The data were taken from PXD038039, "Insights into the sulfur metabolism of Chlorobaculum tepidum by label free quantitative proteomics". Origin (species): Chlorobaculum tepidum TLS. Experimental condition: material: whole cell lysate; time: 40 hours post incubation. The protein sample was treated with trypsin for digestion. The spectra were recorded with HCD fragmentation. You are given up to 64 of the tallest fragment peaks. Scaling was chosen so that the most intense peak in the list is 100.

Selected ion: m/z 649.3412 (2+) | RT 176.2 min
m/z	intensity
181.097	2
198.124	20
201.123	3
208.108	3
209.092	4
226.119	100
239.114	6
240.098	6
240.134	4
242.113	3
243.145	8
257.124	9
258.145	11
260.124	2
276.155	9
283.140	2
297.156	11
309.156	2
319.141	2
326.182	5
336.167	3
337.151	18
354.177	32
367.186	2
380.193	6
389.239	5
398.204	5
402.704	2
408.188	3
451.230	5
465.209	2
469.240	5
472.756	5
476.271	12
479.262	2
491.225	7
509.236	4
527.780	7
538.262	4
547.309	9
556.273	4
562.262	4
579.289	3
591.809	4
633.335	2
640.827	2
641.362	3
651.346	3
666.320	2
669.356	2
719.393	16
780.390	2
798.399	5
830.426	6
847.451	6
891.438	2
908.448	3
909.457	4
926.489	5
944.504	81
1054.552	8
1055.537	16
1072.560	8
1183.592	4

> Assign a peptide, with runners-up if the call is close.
{"PQQPQATASLEK": 0.99}

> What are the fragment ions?
y2 at 276.155 | y3 at 389.239 | y4 at 476.271 | y5 at 547.309 | y7 at 719.393 | y8 at 847.451 | y9 at 944.504 | y9^2 at 472.756 | y10 at 1072.560 | b2 at 226.119 | b3 at 354.177 | b4 at 451.230 | b5 at 579.289 | y2-18 at 258.145 | y8-17 at 830.426 | y9-18 at 926.489 | y10-18 at 1054.552 | y10-17 at 1055.537 | y10-18^2 at 527.780 | y11-17 at 1183.592 | y11-18^2 at 591.809 | b2-18 at 208.108 | b2-17 at 209.092 | b3-18 at 336.167 | b3-17 at 337.151 | b5-17 at 562.262 | b9-18 at 891.438 | a2 at 198.124 | a3 at 326.182 | precursor-17^2 at 640.827 | SL internal at 201.123 | TAS-18 internal at 242.113 | QQ internal at 257.124 | TAS internal at 260.124 | PQA internal at 297.156 | PQAT internal at 398.204 | PQATA internal at 469.240 | PQATAS internal at 556.273

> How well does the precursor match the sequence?
The calculated m/z comes out at 649.3410, for an error of +0.4 ppm.

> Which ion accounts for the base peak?
The peak at m/z 226.119 is the ion b2, which here means the first 2 residues (PQ), charge 1+.

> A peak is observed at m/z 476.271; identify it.
m/z 476.271 = y4; the last 4 residues (SLEK), charge 1+.